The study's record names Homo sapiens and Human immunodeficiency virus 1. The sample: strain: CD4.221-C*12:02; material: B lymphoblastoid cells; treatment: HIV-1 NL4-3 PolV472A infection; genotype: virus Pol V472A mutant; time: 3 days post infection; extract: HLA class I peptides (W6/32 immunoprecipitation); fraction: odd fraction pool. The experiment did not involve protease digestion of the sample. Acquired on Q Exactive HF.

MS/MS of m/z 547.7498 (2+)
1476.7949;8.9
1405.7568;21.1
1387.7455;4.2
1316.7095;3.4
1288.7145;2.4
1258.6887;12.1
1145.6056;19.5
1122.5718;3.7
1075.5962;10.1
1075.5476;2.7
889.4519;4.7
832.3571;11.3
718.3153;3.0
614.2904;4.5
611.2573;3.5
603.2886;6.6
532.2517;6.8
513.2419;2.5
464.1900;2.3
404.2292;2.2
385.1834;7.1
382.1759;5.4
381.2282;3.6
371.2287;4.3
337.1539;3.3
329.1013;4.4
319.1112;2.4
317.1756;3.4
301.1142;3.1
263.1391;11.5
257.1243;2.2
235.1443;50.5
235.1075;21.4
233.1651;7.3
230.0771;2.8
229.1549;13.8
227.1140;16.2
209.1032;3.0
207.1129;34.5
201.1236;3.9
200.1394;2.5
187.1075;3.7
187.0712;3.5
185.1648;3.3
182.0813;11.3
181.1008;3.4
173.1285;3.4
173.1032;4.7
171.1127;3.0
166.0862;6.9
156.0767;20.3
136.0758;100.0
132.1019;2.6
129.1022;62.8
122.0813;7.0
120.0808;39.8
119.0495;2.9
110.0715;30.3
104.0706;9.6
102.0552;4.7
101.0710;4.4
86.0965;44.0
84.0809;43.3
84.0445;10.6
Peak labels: 156.0767 -> y1, 227.1140 -> y2, 385.1834 -> y4, 532.2517 -> y5, 603.2886 -> y6, 718.3153 -> y7, 832.3571 -> y8, 263.1391 -> b2, 209.1032 -> y2-H2O, 235.1443 -> a2, 301.1142 -> NDA internal, 110.0715 -> immonium H, 120.0808 -> immonium F, 136.0758 -> immonium Y
Proposed peptide: YVNDAFGTAH [almost certain]
Mods: none | Theoretical neutral mass: 1093.4829 Da | Error: +2.0 ppm | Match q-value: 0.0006
Likely co-fragmented peptide: YAFLGAKFKTSAQHA, 3+, precursor 547.29. Ions: 235.1075 -> b2, 382.1759 -> b3, 513.2419 -> y5, 614.2904 -> y6, 889.4519 -> y8, 1145.6056 -> y11, 1258.6887 -> y12, 1405.7568 -> y13, 1476.7949 -> y14